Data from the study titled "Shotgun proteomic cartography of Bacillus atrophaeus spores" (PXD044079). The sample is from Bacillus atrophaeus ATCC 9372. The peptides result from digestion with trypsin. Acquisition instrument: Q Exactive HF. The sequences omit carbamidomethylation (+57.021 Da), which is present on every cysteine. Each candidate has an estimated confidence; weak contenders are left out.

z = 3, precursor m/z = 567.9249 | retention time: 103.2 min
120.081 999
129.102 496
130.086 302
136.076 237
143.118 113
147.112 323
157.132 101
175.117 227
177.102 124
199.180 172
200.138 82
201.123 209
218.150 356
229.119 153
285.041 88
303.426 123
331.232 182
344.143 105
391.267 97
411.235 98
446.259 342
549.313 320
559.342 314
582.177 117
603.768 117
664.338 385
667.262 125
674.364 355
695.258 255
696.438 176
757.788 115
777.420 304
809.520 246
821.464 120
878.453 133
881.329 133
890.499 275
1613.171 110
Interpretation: NPSSGDIEGFDIDIAK with an aluminium ion in place of three protons (+23.958 Da); the site is not settled
Confidence: good, 90%
Close rivals: none close
Protein match: Glutamine ABC transporter (Glutamine-binding lipoprotein) (BATR1942_11435, A0ABM5LZH1)
Residues: 65-80
Taxon: Bacillus atrophaeus
Observed mass: 1700.753 Da
Interpreted peaks: 147.112 [y1+ +K], 218.150 [y2+ +A], 331.232 [y3+ +I], 446.259 [y4+ +D], 559.342 [y5+ +I], 674.364 [y6+ +D], 878.453 [y8+ +GF], 582.177 [b6+], 695.258 [b7+ +I], 881.329 [b9+ +EG], 129.102 [y1-H2O+], 130.086 [y1-NH3+], 200.138 [y2-H2O+], 201.123 [y2-NH3+], 667.262 [a7+], 229.119 [int(DI)], 344.143 [int(DID)], 120.081 [imm. F]